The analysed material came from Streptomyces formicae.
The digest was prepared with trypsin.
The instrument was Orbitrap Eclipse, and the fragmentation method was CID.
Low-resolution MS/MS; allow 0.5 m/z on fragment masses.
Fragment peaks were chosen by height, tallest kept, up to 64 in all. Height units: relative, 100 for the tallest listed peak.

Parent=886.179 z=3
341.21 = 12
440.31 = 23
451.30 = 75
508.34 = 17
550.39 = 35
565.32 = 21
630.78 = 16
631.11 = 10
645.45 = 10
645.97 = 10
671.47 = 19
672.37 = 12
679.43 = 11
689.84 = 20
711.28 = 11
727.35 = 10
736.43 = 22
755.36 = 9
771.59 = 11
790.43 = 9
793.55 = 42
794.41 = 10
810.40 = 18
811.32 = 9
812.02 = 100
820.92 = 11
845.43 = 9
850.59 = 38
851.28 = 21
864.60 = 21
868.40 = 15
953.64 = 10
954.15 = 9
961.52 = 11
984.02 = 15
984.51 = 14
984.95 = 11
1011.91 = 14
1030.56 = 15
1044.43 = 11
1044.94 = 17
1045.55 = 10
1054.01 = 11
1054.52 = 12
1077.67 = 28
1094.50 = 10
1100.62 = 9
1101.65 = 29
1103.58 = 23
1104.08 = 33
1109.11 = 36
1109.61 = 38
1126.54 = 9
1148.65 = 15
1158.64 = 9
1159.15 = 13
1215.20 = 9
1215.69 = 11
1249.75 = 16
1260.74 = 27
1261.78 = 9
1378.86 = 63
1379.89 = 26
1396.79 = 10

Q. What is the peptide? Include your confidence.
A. GVAIVPTLVNIATFPDLAAGGEVK(tmtpro)
ID confidence: 99%

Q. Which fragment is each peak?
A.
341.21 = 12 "b4"
440.31 = 23 "b5"
451.30 = 75 "y1"
508.34 = 17 "?"
550.39 = 35 "y2"
565.32 = 21 "?"
630.78 = 16 "?"
631.11 = 10 "y10++"
645.45 = 10 "?"
645.97 = 10 "?"
671.47 = 19 "?"
672.37 = 12 "?"
679.43 = 11 "y3"
689.84 = 20 "?"
711.28 = 11 "?"
727.35 = 10 "?"
736.43 = 22 "y4"
755.36 = 9 "?"
771.59 = 11 "?"
790.43 = 9 "y13++"
793.55 = 42 "y5"
794.41 = 10 "y5 isotope"
810.40 = 18 "?"
811.32 = 9 "?"
812.02 = 100 "?"
820.92 = 11 "?"
845.43 = 9 "?"
850.59 = 38 "b9"
851.28 = 21 "?"
864.60 = 21 "y6"
868.40 = 15 "?"
953.64 = 10 "y16++"
954.15 = 9 "?"
961.52 = 11 "b20++"
984.02 = 15 "?"
984.51 = 14 "?"
984.95 = 11 "?"
1011.91 = 14 "?"
1030.56 = 15 "?"
1044.43 = 11 "?"
1044.94 = 17 "?"
1045.55 = 10 "?"
1054.01 = 11 "b22++"
1054.52 = 12 "?"
1077.67 = 28 "b11"
1094.50 = 10 "?"
1100.62 = 9 "?"
1101.65 = 29 "?"
1103.58 = 23 "?"
1104.08 = 33 "b23++"
1109.11 = 36 "?"
1109.61 = 38 "y19++"
1126.54 = 9 "?"
1148.65 = 15 "b12"
1158.64 = 9 "?"
1159.15 = 13 "y20++"
1215.20 = 9 "?"
1215.69 = 11 "y21++"
1249.75 = 16 "b13"
1260.74 = 27 "y10"
1261.78 = 9 "y10 isotope"
1378.86 = 63 "b14-H2O"
1379.89 = 26 "b14-H2O isotope"
1396.79 = 10 "b14"

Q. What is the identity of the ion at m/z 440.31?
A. m/z: 440.31 | Ion: b5 | Description: the first 5 residues (GVAIV), charge 1+

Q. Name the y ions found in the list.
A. y1, y2, y3, y4, y5, y6, y10, y13, y16, y19, y20 and y21.

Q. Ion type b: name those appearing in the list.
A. b4, b5, b9, b11, b12, b13, b14, b20, b22 and b23.